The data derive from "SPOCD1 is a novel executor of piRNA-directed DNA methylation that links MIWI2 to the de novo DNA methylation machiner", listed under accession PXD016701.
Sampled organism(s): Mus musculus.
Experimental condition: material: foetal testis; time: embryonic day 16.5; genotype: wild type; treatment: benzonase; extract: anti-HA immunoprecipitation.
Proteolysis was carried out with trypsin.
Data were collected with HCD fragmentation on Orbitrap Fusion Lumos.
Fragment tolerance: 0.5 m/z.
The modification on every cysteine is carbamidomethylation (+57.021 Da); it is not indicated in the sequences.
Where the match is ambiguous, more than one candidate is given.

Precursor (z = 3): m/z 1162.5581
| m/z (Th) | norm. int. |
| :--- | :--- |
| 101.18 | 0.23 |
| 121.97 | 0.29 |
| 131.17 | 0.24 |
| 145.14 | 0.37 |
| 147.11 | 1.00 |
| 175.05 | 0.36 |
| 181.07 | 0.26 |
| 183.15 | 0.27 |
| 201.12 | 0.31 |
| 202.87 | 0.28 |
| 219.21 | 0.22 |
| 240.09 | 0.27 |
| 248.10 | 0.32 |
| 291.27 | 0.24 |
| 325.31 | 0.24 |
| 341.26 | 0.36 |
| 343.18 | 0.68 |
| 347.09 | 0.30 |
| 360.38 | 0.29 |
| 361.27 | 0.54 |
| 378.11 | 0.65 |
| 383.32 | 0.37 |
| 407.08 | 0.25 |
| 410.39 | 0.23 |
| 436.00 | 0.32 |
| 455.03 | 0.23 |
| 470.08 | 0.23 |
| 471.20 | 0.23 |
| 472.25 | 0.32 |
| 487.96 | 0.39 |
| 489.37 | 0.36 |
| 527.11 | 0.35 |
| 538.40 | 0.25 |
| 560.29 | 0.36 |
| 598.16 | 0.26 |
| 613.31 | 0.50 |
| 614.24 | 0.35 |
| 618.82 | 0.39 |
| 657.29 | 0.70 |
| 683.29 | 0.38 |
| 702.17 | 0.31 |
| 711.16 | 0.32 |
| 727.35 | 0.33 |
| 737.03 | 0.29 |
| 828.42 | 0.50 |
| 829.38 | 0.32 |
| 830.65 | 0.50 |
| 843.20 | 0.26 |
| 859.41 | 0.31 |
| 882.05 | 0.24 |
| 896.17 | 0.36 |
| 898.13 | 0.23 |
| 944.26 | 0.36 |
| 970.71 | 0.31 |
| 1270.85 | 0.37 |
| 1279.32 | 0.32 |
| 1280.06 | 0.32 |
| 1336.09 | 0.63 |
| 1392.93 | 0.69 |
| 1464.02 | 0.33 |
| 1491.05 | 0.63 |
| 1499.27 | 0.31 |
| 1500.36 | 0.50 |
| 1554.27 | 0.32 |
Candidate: CSLQAAAILDANDSHQTDTSSQVKDN[+0.9840]TPLVER
ID confidence: speculative
Close rivals: CSLQAAAILDAN[+0.9840]DSHQTDTSSQVKDNTPLVER (speculative)
Peaks accounted for, taking the likeliest candidate: y1 = 175.05; b3^2 = 181.07; b2 = 248.10; b3-18 = 343.18; b3 = 361.27; b4 = 489.37; b5 = 560.29; y5 = 613.31; b7 = 702.17; y16^2 = 896.17; y8 = 944.26; y23^2 = 1280.06; y24^2 = 1336.09; y25^2 = 1392.93; y27^2 = 1464.02; y28^2 = 1499.27